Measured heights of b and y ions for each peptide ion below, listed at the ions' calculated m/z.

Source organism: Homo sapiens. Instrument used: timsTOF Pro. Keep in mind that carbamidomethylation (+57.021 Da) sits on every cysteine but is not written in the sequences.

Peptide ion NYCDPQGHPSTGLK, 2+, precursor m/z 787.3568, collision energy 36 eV
> 278.114 690 "b2"
> 317.218 999 "y3"
> 418.266 476 "y4"
> 438.144 701 "b3"
> 505.298 321 "y5"
> 553.171 785 "b4"
> 602.351 856 "y6"
> 650.224 250 "b5"
> 739.410 262 "y7"
> 778.282 119 "b6"
> 796.431 571 "y8"
> 835.304 321 "b7"
> 924.490 309 "y9"
> 972.363 274 "b8"
> 1021.543 523 "y10"
> 1136.569 595 "y11"
> 1296.600 309 "y12"

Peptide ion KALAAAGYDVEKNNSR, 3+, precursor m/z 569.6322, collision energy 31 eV
> 292.182 723 "b7^2"
> 313.223 856 "b3"
> 374.191 676 "y6^2"
> 376.194 476 "y3"
> 384.261 438 "b4"
> 423.725 304 "y7^2"
> 455.298 400 "b5"
> 481.239 238 "y8^2"
> 490.237 571 "y4"
> 526.335 419 "b6"
> 583.356 514 "b7"
> 591.281 695 "y10^2"
> 618.332 999 "y5"
> 626.799 666 "y11^2"
> 662.318 847 "y12^2"
> 666.351 485 "b13^2"
> 697.837 380 "y13^2"
> 746.420 647 "b8"
> 747.374 647 "y6"
> 754.379 476 "y14^2"
> 789.897 466 "y15^2"
> 846.443 95 "y7"
> 861.446 105 "b9"
> 960.515 190 "b10"
> 961.470 333 "y8"
> 1124.533 200 "y9"
> 1181.555 114 "y10"
> 1252.592 266 "y11"

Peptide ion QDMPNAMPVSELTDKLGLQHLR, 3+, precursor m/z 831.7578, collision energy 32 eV
> 244.093 184 "b2"
> 375.133 999 "b3"
> 472.186 184 "b4"
> 666.405 169 "y5"
> 853.483 315 "y15^2"
> 1011.544 361 "y18^2"
> 1060.070 207 "y19^2"
> 1183.104 400 "y21^2"